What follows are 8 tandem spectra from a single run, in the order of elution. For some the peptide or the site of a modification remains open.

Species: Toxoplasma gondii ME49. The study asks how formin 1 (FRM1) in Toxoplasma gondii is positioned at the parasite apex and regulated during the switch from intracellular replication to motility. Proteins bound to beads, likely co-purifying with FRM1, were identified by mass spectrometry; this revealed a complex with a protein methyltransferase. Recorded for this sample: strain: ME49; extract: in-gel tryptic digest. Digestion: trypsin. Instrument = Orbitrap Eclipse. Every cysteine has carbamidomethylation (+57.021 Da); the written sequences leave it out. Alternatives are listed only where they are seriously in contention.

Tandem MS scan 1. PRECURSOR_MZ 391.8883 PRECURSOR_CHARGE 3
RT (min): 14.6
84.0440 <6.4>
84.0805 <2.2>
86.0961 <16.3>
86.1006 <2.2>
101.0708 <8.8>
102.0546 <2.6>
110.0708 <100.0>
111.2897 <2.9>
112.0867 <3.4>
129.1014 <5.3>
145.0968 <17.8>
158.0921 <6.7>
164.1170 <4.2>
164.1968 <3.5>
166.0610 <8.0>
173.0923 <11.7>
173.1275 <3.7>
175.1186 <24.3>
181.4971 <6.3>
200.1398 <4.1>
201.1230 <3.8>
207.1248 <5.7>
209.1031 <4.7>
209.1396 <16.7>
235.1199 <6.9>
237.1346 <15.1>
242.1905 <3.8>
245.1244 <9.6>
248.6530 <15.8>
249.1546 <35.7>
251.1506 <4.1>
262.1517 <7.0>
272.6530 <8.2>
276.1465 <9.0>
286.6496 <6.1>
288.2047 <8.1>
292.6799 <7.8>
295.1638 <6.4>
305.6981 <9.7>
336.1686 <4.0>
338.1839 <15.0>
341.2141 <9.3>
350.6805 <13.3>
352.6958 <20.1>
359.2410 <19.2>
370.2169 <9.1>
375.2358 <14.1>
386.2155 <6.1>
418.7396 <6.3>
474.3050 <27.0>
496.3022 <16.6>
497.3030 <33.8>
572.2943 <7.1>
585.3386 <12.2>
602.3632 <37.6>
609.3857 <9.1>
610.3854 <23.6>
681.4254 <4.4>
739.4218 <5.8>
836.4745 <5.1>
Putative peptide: HVTPHQVLSR, probability 99%
Mods: none
Theoretical neutral mass: 1172.6414 Da
Intensity explained: 57%
Precursor neutral mass: 1172.643 Da
Stretches of unproven order: H1-V2
Fragment assignments:
* 84.0440 = imm. Q-NH3
* 86.0961 = imm. L/I
* 101.0708 = imm. Q
* 110.0708 = imm. H
* 112.0867 = imm. R-NH3
* 158.0921 = y1-NH3
* 173.1275 = int VT-CO
* 175.1186 = y1
* 201.1230 = int VT
* 207.1248 = int PH-CO
* 209.1396 = a2
* 235.1199 = int PH
* 237.1346 = b2
* 245.1244 = y2-NH3
* 262.1517 = y2
* 286.6496 = b5++
* 292.6799 = y5-H2O++
* 336.1686 = int TPH
* 338.1839 = b3
* 350.6805 = b6++
* 370.2169 = y6++
* 375.2358 = y3
* 386.2155 = prec-NH3+++
* 418.7396 = y7++
* 474.3050 = y4
* 572.2943 = b5
* 585.3386 = y5-NH3
* 602.3632 = y5
* 739.4218 = y6
* 836.4745 = y7

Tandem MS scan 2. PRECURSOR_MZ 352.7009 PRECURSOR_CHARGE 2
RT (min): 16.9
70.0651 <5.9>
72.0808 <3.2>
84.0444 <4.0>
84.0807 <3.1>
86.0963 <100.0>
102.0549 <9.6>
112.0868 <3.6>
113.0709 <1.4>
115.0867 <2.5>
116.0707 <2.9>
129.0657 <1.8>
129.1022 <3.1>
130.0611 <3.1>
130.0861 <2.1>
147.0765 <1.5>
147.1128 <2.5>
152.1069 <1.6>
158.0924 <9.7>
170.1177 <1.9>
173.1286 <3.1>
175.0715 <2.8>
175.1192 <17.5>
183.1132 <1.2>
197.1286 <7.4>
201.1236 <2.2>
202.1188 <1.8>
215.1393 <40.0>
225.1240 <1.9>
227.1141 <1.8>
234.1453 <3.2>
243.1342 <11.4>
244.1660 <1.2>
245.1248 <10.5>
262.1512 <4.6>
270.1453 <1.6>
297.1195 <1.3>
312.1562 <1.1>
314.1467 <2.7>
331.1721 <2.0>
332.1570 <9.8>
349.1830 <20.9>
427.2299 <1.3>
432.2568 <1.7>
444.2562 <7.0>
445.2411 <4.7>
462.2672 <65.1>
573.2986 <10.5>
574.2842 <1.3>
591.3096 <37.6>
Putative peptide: LTATGNK, probability 75%
Precursor neutral mass: 703.387 Da
Fragment assignments:
* 84.0807 = imm. K-NH3
* 86.0963 = imm. L/I
* 129.1022 = y1-H2O
* 130.0861 = y1-NH3
* 147.1128 = y1
* 197.1286 = b2-H2O
* 215.1393 = b2
* 573.2986 = y6-H2O
* 574.2842 = y6-NH3
* 591.3096 = y6

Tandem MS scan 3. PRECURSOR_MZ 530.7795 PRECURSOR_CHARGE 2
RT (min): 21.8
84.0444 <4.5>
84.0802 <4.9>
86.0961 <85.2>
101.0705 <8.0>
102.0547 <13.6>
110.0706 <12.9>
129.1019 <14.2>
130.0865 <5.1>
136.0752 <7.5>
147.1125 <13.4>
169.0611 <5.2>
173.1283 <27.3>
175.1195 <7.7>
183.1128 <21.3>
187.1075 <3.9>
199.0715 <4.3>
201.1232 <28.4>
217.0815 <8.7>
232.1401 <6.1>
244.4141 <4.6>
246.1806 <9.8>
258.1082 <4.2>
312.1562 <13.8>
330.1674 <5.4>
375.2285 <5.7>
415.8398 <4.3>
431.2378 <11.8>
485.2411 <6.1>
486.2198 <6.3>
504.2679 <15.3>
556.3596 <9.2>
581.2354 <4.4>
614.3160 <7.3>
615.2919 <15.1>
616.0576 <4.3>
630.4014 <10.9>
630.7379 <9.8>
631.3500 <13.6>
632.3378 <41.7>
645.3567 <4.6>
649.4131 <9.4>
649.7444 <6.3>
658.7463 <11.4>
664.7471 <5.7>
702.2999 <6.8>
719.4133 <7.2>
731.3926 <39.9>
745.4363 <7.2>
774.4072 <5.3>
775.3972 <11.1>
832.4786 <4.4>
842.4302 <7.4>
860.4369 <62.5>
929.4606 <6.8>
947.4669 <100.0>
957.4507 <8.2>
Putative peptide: LSEVQEEVK, probability 99%
Mods: none
Theoretical neutral mass: 1059.5448 Da
Intensity explained: 67%
Precursor neutral mass: 1059.544 Da
Stretches of unproven order: V4-Q5
Fragment assignments:
* 84.0444 = imm. E-H2O
* 84.0802 = imm. K-NH3
* 86.0961 = imm. L/I
* 101.0705 = imm. Q
* 102.0547 = imm. E
* 129.1019 = y1-H2O
* 130.0865 = y1-NH3
* 147.1125 = y1
* 173.1283 = a2
* 183.1128 = b2-H2O
* 199.0715 = int SE-H2O
* 201.1232 = b2
* 217.0815 = int SE
* 246.1806 = y2
* 258.1082 = int QE
* 312.1562 = b3-H2O
* 330.1674 = b3
* 486.2198 = int EVQE
* 504.2679 = y4
* 614.3160 = y5-H2O
* 615.2919 = y5-NH3
* 731.3926 = y6
* 842.4302 = y7-H2O
* 860.4369 = y7
* 929.4606 = y8-H2O
* 947.4669 = y8

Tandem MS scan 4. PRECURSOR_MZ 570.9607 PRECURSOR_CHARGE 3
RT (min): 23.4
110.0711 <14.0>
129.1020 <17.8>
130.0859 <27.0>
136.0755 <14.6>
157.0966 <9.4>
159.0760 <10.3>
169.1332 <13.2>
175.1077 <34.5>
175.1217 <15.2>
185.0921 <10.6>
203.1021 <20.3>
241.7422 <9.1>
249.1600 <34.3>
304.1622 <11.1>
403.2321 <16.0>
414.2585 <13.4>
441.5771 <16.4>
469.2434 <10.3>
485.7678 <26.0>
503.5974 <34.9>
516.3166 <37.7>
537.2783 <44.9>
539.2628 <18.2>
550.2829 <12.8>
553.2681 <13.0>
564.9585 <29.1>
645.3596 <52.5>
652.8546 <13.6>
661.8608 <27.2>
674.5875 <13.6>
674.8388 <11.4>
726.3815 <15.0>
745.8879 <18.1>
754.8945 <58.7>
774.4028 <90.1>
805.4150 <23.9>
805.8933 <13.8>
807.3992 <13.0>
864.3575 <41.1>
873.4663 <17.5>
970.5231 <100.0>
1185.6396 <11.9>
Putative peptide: TTGEHSKPVEELVER, probability 99%
Mods: none
Theoretical neutral mass: 1709.8584 Da
Intensity explained: 72%
Precursor neutral mass: 1709.860 Da
Stretches of unproven order: S6-K7
Fragment assignments:
* 110.0711 = imm. H
* 159.0760 = int TG
* 175.1077 = a2
* 175.1217 = y1
* 185.0921 = b2-H2O
* 203.1021 = b2
* 304.1622 = y2
* 403.2321 = y3
* 469.2434 = b9++
* 485.7678 = y8++
* 503.5974 = y13+++
* 516.3166 = y4
* 537.2783 = y14+++
* 564.9585 = prec-H2O+++
* 645.3596 = y5
* 652.8546 = y11-H2O++
* 661.8608 = y11++
* 726.3815 = y12++
* 745.8879 = y13-H2O++
* 754.8945 = y13++
* 774.4028 = y6
* 805.4150 = y14++
* 873.4663 = y7
* 970.5231 = y8
* 1185.6396 = y10

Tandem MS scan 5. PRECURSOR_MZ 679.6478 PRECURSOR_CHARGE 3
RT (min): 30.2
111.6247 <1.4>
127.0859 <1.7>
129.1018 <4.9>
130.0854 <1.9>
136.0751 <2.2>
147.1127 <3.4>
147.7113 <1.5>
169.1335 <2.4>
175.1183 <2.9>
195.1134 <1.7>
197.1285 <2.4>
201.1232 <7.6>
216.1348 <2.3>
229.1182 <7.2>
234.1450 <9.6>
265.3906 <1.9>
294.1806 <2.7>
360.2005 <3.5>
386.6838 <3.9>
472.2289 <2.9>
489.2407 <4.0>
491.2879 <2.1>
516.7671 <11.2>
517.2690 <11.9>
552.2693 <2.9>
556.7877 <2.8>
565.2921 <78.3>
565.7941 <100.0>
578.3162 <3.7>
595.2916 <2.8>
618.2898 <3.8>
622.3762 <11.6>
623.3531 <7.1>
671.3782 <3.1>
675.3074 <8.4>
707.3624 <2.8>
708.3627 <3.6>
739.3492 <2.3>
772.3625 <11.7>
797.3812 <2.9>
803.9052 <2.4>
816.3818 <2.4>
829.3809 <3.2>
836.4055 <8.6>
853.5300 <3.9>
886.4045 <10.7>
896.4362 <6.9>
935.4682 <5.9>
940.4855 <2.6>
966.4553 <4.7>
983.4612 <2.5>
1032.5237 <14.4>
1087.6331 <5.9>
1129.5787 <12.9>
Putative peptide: GLTGHELEEGQGGPGEEGAGR, probability 90%
Mods: none
Theoretical neutral mass: 2035.9195 Da
Intensity explained: 15%
Precursor neutral mass: 2035.922 Da
Stretches of unproven order: G1-E6, G10-Q11, G18-G20
Fragment assignments:
* 175.1183 = y1
* 360.2005 = y4
* 386.6838 = y8++
* 489.2407 = y5
* 595.2916 = b6
* 618.2898 = y6
* 675.3074 = y7
* 708.3627 = b7
* 772.3625 = y8
* 829.3809 = y9
* 886.4045 = y10
* 966.4553 = b9
Likely also present: VEPPVEESTGVSK [z=2] - y1 147.1127, b2 229.1182, y2 234.1450, y6 578.3162, y7 707.3624, y8 836.4055, y9 935.4682, y10 1032.5237, y11 1129.5787

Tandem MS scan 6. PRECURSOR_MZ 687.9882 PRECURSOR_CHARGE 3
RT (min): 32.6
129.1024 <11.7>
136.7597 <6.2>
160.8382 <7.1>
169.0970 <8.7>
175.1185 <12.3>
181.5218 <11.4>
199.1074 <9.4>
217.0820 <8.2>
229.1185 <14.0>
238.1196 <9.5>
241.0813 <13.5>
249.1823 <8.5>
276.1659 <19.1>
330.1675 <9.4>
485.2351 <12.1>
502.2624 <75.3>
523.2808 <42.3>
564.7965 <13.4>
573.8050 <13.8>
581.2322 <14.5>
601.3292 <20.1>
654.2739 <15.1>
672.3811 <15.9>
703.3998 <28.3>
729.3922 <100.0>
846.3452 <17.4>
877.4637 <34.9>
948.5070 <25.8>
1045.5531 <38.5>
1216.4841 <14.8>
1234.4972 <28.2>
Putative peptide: EEQGHPEGPTGDVGAVPETR, probability 90%
Mods: none
Theoretical neutral mass: 2060.9399 Da
Intensity explained: 51%
Precursor neutral mass: 2060.943 Da
Stretches of unproven order: E1-H5, P6-D12, G14-A15, P17-E18
Fragment assignments:
* 175.1185 = y1
* 199.1074 = int PT
* 241.0813 = b2-H2O
* 276.1659 = y2
* 485.2351 = y4-NH3
* 502.2624 = y4
* 581.2322 = b5
* 601.3292 = y5
* 729.3922 = y7
* 846.3452 = b8-H2O
* 1216.4841 = b12-H2O
* 1234.4972 = b12

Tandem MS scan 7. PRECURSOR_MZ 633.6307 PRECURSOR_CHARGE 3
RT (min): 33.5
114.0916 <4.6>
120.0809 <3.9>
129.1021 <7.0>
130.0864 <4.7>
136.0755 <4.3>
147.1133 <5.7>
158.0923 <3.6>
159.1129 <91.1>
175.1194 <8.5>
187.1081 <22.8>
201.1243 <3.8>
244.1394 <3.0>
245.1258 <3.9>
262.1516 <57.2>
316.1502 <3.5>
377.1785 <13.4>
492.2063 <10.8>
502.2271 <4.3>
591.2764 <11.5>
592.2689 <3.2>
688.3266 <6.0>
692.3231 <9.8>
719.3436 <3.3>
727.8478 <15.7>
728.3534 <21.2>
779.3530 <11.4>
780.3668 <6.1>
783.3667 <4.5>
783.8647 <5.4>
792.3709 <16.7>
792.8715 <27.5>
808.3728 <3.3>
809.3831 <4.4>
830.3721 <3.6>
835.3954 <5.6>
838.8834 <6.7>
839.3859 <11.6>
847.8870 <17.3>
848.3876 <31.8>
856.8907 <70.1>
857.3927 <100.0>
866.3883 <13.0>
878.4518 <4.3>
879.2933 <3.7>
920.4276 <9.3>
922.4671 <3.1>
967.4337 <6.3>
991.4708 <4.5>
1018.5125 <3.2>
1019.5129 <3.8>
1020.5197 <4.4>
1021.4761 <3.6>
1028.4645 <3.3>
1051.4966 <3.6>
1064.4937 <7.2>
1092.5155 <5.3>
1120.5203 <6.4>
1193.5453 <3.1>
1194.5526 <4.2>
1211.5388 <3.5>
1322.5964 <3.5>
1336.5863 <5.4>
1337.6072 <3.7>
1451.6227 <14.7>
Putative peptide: SVEESRFPTSSTVDDSR, probability 99%
Mods: none
Theoretical neutral mass: 1897.8654 Da
Intensity explained: 81%
Precursor neutral mass: 1897.870 Da
Stretches of unproven order: S1-V2, S5-R6
Fragment assignments:
* 120.0809 = imm. F
* 158.0923 = y1-NH3
* 159.1129 = a2
* 175.1194 = y1
* 187.1081 = b2
* 201.1243 = int TV
* 244.1394 = y2-H2O
* 245.1258 = y2-NH3
* 262.1516 = y2
* 316.1502 = b3
* 377.1785 = y3
* 492.2063 = y4
* 502.2271 = int EESR
* 591.2764 = y5
* 688.3266 = b6
* 692.3231 = y6
* 727.8478 = y13++
* 728.3534 = y13++ isotope
* 779.3530 = y7
* 783.3667 = y14-H2O++
* 783.8647 = y14-H2O++ isotope
* 792.3709 = y14++
* 792.8715 = y14++ isotope
* 835.3954 = b7
* 847.8870 = y15-H2O++
* 848.3876 = y15-H2O++ isotope
* 856.8907 = y15++
* 857.3927 = y15++ isotope
* 866.3883 = y8
* 967.4337 = y9
* 1064.4937 = y10
* 1120.5203 = b10
* 1193.5453 = y11-H2O
* 1194.5526 = y11-H2O isotope

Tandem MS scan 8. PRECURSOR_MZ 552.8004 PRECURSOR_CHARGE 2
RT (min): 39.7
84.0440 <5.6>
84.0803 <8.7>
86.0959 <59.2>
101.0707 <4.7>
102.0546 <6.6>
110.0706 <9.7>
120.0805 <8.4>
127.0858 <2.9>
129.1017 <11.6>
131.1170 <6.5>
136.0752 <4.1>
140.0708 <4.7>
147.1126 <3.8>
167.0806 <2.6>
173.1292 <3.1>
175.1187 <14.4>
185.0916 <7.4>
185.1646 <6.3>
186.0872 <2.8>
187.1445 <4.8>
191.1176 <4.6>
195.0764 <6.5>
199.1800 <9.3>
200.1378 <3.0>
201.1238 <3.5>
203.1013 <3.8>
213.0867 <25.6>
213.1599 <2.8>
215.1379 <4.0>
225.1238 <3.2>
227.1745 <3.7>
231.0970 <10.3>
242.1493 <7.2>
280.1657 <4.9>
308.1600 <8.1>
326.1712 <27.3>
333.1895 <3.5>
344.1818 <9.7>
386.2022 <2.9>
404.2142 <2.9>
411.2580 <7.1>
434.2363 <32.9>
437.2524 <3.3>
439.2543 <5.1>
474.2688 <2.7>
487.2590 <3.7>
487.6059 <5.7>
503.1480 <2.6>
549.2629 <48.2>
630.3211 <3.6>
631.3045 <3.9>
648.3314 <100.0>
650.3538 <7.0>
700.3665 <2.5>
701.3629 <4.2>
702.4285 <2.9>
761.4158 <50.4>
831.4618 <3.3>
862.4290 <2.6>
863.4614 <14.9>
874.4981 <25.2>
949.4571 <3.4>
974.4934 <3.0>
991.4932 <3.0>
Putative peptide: ETLIVDTSAR, probability 99%
Mods: none
Theoretical neutral mass: 1103.5823 Da
Intensity explained: 70%
Precursor neutral mass: 1103.586 Da
Stretches of unproven order: E1-T2, S8-A9
Fragment assignments:
* 84.0440 = imm. E-H2O
* 86.0959 = imm. L/I
* 102.0546 = a1
* 175.1187 = y1
* 185.1646 = int IV-CO
* 187.1445 = int TL-CO
* 199.1800 = int LI-CO
* 203.1013 = a2
* 213.0867 = b2-H2O
* 213.1599 = int IV
* 215.1379 = int TL
* 227.1745 = int LI
* 231.0970 = b2
* 326.1712 = b3-H2O
* 333.1895 = y3
* 344.1818 = b3
* 434.2363 = y4
* 439.2543 = b4-H2O
* 549.2629 = y5
* 630.3211 = y6-H2O
* 631.3045 = y6-NH3
* 648.3314 = y6
* 761.4158 = y7
* 874.4981 = y8